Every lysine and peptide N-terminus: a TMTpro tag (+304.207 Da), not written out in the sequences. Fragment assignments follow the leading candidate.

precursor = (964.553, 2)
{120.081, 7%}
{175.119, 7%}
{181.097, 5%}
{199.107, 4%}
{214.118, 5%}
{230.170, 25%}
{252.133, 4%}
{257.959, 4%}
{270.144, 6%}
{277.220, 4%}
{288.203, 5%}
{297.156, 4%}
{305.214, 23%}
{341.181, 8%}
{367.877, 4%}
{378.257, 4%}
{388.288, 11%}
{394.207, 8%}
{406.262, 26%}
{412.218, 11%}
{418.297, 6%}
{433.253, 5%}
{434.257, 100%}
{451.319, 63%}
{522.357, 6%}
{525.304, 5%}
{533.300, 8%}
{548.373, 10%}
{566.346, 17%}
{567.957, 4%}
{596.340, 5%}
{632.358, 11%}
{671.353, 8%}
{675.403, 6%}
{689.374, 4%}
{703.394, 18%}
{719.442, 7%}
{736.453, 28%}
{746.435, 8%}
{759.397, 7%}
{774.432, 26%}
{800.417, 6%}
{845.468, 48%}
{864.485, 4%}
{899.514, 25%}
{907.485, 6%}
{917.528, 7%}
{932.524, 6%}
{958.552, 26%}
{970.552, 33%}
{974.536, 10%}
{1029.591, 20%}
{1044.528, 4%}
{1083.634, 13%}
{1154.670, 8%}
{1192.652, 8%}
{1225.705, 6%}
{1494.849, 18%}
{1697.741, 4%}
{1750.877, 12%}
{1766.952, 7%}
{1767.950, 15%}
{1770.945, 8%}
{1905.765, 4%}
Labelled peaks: 451.319 -> y1, 566.346 -> y2, 736.453 -> y4, 899.514 -> y5, 970.552 -> y6, 1083.634 -> y7, 1154.670 -> y8, 1225.705 -> y9, 1494.849 -> y12, 434.257 -> b1, 632.358 -> b3, 703.394 -> b4, 774.432 -> b5, 845.468 -> b6, 958.552 -> b7, 1029.591 -> b8, 1192.652 -> b9, 406.262 -> a1, 675.403 -> a4, 746.435 -> a5, 181.097 -> internal-PT-H2O, 199.107 -> internal-PT, 214.118 -> internal-AAA, 252.133 -> internal-PTA-H2O, 270.144 -> internal-PTA, 341.181 -> internal-PTAA, 412.218 -> internal-PTAAA, 525.304 -> internal-PTAAAI, 305.214 -> whole tag
Possible identities: {"EPTAAAIAYGLDK": "more likely than not, 75%", "EPTAAALAYGLDK": "less likely, 20%"}
These differ only by I and L, which have the same mass.

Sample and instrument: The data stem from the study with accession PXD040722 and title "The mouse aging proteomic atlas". This one is from Mus musculus. Experimental condition: strain: C57BL/6J; genotype: wild type; mixed in run: ages 6, 15, 24 and 30 months. Digestion protease: trypsin. Which instrument? Orbitrap Fusion Lumos.